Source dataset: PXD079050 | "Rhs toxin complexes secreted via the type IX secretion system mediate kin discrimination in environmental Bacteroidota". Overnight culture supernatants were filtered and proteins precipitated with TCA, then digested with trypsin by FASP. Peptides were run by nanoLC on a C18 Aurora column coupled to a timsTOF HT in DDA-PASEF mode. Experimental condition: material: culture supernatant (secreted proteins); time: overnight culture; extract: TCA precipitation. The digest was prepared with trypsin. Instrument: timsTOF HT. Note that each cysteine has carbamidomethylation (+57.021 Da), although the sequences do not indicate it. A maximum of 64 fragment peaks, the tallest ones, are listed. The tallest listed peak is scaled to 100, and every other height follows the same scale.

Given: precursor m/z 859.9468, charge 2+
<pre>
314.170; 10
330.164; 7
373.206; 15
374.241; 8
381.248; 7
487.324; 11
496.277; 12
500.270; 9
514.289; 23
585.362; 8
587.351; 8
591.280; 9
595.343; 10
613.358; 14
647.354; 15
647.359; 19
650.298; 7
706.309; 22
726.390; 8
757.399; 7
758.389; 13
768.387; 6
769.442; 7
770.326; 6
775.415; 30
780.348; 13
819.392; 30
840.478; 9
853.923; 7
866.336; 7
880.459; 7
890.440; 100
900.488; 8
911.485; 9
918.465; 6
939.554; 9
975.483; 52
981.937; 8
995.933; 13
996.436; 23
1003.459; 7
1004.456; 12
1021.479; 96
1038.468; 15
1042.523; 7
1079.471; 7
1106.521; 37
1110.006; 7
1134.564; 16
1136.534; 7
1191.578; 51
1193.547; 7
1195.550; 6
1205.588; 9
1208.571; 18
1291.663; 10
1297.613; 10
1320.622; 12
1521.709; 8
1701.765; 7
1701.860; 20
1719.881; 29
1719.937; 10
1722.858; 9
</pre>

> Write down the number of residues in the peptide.
Peptide length = 16 residues.

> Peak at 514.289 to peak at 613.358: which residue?
A gap of 99.069 fits valine (V), residue mass 99.068.

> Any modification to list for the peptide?
Yes, the peptide has oxidation on M13.

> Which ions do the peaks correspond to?
330.164: int TLD
373.206: y(3)
381.248: b(4)-H2O
496.277: b(5)-H2O
514.289: b(5)
585.362: a(6)
591.280: y(5)
595.343: b(6)-H2O
613.358: b(6)
706.309: y(6)
726.390: b(7)-H2O
819.392: y(7)
900.488: b(9)
911.485: y(9)-CH4SO
918.465: y(8)
975.483: y(9)
1042.523: y(10)-CH4SO
1106.521: y(10)
1205.588: y(11)
1320.622: y(12)

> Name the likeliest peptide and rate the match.
IATLDVMGVLDAM(+15.99)PEK
Confidence: almost certain